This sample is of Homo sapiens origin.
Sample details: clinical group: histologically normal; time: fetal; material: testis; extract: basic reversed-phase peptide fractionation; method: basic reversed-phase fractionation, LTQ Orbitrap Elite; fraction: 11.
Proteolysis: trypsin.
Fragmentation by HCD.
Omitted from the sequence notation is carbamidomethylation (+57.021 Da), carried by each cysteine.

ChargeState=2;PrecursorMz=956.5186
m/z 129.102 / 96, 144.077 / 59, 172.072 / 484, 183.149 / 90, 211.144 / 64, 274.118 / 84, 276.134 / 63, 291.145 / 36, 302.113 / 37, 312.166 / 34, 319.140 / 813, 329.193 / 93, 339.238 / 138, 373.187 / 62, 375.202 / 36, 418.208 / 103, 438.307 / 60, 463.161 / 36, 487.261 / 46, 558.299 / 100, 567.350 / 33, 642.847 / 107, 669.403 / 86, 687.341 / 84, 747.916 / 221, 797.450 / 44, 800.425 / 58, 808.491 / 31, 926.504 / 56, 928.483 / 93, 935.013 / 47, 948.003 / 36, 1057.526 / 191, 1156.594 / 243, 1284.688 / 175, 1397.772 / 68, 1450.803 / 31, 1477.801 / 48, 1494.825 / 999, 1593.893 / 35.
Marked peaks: 329.19 = y3; 487.26 = y5; 558.30 = y6; 687.34 = y7; 800.43 = y8; 928.48 = y9; 1057.53 = y10; 1156.59 = y11; 1284.69 = y12; 642.85 = y12^2; 1397.77 = y13; 1494.83 = y14; 747.92 = y14^2; 1593.89 = y15; 797.45 = y15^2; 172.07 = b1; 319.14 = b2; 418.21 = b3; 312.17 = y3-NH3; 1477.80 = y14-NH3; 302.11 = b2-NH3; 144.08 = a1; 291.15 = a2; 948.00 = parent-NH3^2; 183.15 = int(PI-CO); 211.14 = int(PI); 339.24 = int(PIK); 438.31 = int(VPIK); 567.35 = int(PIKVE)
Best match: [Carbamyl]-QFVPIKVEQIEAGTPGR
ID confidence: 99%
PTMs: carbamylation on the N-terminus
Molecular formula: C85H138N24O26
Cleavages seen: 13 of 16
Protein: Thioredoxin reductase 1, cytoplasmic (TXNRD1, Q16881)
Protein's organism: Homo sapiens
Observed mass: 1911.023 Da
Order taken from the database: G13-T14, P15-R17